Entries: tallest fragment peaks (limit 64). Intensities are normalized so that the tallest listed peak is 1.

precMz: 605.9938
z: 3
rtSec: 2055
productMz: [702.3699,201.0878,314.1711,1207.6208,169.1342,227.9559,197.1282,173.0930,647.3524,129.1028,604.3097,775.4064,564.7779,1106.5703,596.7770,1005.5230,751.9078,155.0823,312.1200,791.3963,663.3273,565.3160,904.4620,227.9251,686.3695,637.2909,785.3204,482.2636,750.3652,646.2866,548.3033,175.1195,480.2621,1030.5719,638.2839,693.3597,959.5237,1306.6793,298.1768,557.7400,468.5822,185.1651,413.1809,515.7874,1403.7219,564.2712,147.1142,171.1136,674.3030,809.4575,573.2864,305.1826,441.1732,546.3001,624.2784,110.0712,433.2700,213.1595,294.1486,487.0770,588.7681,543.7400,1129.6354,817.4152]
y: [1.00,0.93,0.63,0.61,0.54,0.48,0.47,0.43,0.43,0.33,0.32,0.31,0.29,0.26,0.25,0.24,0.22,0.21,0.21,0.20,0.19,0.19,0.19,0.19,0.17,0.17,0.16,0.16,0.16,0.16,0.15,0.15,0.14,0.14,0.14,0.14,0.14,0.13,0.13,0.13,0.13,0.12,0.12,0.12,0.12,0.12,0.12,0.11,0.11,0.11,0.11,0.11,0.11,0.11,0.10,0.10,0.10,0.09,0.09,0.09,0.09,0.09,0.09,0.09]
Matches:
1. AEIVPVTTTIQDDKGTK, probability 99%
Calculated monoisotopic mass: 1814.9626 Da | Precursor error: -1.6 ppm | Intensity explained: 55% | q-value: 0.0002 | Observed mass: 1814.960 Da
Marked peaks: y13++ (702.3699); b2+ (201.0878); b3+ (314.1711); y11+ (1207.6208); internal VP-CO (169.1342); internal VP (197.1282); a2+ (173.0930); y1-H2O+ (129.1028); y11++ (604.3097); y10+ (1106.5703); y9+ (1005.5230); y14++ (751.9078); y7+ (791.3963); y6+ (663.3273); y8+ (904.4620); y5+ (548.3033); y13-H2O++ (693.3597); y12+ (1306.6793); internal PVT (298.1768); internal IV-CO (185.1651); y13+ (1403.7219); y1+ (147.1142); y3+ (305.1826); y4+ (433.2700); internal IV (213.1595)
Probable co-eluting peptide: STDHPKYSDM[Oxidation]IVAAIQTEKNR/4 at m/z 605.80, with y1+ (175.1195); b4+ (441.1732); y4+ (546.3001); y6+ (775.4064); y8+ (959.5237); y10+ (1129.6354)

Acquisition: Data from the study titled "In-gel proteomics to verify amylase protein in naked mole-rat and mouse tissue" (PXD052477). Species in the dataset: Mus musculus and Heterocephalus glaber. Experimental condition: extract: in-gel tryptic digest. Cleaved with trypsin. Instrument: Orbitrap Exploris 480 (fragmentation by HCD).